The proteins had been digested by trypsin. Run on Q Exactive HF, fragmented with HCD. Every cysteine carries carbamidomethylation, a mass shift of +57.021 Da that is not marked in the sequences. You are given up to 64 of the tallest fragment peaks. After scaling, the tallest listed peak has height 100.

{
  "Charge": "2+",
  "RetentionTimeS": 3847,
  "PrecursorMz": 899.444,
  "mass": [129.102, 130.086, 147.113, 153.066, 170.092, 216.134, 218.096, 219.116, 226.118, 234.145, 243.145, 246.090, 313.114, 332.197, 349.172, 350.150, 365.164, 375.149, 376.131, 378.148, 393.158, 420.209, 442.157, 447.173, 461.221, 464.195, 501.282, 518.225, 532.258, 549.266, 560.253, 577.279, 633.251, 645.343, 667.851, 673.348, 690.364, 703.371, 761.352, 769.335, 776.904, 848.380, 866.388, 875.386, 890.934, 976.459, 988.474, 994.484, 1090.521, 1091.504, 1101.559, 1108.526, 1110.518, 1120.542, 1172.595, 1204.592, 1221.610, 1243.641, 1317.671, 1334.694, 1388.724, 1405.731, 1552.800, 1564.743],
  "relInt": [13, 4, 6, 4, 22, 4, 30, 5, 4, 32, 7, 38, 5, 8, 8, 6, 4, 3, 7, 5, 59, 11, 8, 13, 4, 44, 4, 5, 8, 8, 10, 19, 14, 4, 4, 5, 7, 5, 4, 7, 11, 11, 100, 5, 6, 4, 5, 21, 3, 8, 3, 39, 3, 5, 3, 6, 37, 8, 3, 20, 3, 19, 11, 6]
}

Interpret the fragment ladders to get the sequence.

With a charge of 2+, the precursor at m/z 899.444 amounts to 1796.873 Da as a neutral molecule.

y series from the C-terminal end, starting value H2O + H+ (19.018):
y1 147.113: +128.095 = K
y2 234.145: +87.032 = S
y3 349.172: +115.027 = D
y4 420.209: +71.037 = A
y? 769.335: +349.126 = a gap, perhaps W + Y
y? 866.388: +97.053 = P
y? 994.484: +128.096 = K
y? 1108.526: +114.042 = N
y? 1221.610: +113.084 = L/I
y? 1334.694: +113.084 = L/I
y? 1405.731: +71.037 = A
y? 1552.800: +147.069 = F
What is left from the last y ion to MH+: 245.08 = a gap, perhaps M + N

The b series goes from the N-terminus, and its starting value is a proton (1.007):
b2 246.090: +245.083 = a gap, perhaps M + N
b3 393.158: +147.068 = F
b4 464.195: +71.037 = A
b5 577.279: +113.084 = L/I
b6 690.364: +113.085 = L/I
b? 1564.743: +874.379 = a gap, not read here
Subtract the last b ion from the whole peptide (MH+, less water): 215.13 = a gap, perhaps K + S

These singly charged ions give only part of the sequence: {245.083}FALLNKP{349.126}ADSK. Each L may be isoleucine.

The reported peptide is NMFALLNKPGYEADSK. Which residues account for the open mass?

- NM: calculated 245.083, observed 245.083
- GYE: calculated 349.127, observed 349.126
The peptide's calculated mass is 1796.877 Da.

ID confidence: very high
Fragment matches: y1-H2O+ = 129.102 | y1-NH3+ = 130.086 | y1+ = 147.113 | y2-H2O+ = 216.134 | a2+ = 218.096 | y2+ = 234.145 | internal NK = 243.145 | b2+ = 246.090 | internal FAL = 332.197 | y3+ = 349.172 | internal MFA = 350.150 | a3+ = 365.164 | b3-H2O+ = 375.149 | b3-NH3+ = 376.131 | b3+ = 393.158 | y4+ = 420.209 | b4-NH3+ = 447.173 | b4+ = 464.195 | internal PGYEA = 518.225 | b5-NH3+ = 560.253 | b5+ = 577.279 | internal PGYEAD = 633.251 | y12++ = 667.851 | b6+ = 690.364 | y13++ = 703.371 | y7+ = 769.335 | y14++ = 776.904 | y8-H2O+ = 848.380 | y8+ = 866.388 | precursor-NH3++ = 890.934 | y9+ = 994.484 | y10-H2O+ = 1090.521 | y10-NH3+ = 1091.504 | y10+ = 1108.526 | y11-NH3+ = 1204.592 | y11+ = 1221.610 | y12-NH3+ = 1317.671 | y12+ = 1334.694 | y13+ = 1405.731 | y14+ = 1552.800 | b14+ = 1564.743